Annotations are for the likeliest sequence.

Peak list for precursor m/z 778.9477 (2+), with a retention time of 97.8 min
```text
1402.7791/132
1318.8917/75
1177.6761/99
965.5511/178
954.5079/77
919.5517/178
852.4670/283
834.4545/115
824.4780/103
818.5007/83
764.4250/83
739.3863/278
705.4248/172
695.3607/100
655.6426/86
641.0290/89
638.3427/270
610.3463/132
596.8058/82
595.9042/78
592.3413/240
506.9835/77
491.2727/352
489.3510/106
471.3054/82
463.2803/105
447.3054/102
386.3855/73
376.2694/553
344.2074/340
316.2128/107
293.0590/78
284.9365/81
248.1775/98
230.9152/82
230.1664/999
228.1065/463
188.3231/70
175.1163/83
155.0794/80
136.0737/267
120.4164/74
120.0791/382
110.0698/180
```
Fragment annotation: 376.2694 is y1 +K[+229.1629] | 592.3413 is y3 +SE | 705.4248 is y4 +L | 818.5007 is y5 +L | 919.5517 is y6 +T | 344.2074 is b1 +[+229.1629]-N | 491.2727 is b2 +F | 638.3427 is b3 +F | 739.3863 is b4 +T | 852.4670 is b5 +L | 965.5511 is b6 +L | 834.4545 is b5-H2O | 316.2128 is a1 | 463.2803 is a2 | 610.3463 is a3 | 824.4780 is a5 | 120.0791 is imm F | 230.1664 is intact tag
Suggested sequence: [+229.1629]-NFFTLLSEK[+229.1629] [99%]
Formula: C68[13C]8H119N13[15N]2O19
Precursor mass error: -13.3 ppm
Intensity explained: 63%
Bonds covered: 7 of 8
Protein match: Protocadherin-betaT (Pcdhb20, Q925L1)
Residues: 444-452
Organism: Mus musculus
Observed mass: 1555.881 Da
Order not fixed by the main ion series: S7-E8

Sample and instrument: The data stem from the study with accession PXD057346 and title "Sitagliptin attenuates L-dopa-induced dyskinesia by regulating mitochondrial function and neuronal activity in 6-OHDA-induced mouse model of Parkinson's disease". Organism(s): Mus musculus. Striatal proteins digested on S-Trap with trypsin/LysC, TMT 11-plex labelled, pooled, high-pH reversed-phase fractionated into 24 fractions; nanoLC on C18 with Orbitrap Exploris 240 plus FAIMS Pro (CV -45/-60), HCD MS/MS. The peptides come from proteins digested with trypsin. The fragmentation method was HCD, and the measurements were made on Orbitrap Exploris 240.